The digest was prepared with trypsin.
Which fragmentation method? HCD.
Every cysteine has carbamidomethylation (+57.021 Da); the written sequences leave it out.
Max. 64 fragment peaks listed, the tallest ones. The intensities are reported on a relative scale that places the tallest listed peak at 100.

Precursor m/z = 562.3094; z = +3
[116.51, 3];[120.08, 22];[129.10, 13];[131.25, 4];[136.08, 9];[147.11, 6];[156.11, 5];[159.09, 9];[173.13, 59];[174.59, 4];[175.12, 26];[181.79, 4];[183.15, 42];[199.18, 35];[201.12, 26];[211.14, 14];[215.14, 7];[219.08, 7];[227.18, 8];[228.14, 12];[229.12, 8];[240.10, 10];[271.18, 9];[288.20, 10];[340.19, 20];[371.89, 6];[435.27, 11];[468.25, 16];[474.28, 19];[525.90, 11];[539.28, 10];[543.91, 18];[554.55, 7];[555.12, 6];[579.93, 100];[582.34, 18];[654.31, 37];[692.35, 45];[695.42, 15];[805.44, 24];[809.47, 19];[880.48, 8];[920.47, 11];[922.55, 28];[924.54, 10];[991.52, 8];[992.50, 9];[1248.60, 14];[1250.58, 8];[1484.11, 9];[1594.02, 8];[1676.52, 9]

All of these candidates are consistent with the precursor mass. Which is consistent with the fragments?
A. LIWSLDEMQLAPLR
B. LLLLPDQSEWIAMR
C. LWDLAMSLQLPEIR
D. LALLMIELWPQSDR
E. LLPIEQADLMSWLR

Best fit: E
Per candidate, the matched b and y ions number 3 for A, 2 for B, 2 for C, 1 for D and 10 for E.

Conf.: high
Fragment ions: 159.09 [immonium W], 175.12 [y1], 199.18 [a2], 227.18 [b2], 271.18 [y2-NH3], 288.20 [y2], 340.19 [PIE internal], 468.25 [PIEQ internal], 474.28 [y3], 539.28 [PIEQA internal], 654.31 [PIEQAD internal], 692.35 [y5], 805.44 [y6], 880.48 [b8], 920.47 [y7], 991.52 [y8], 1248.60 [y10]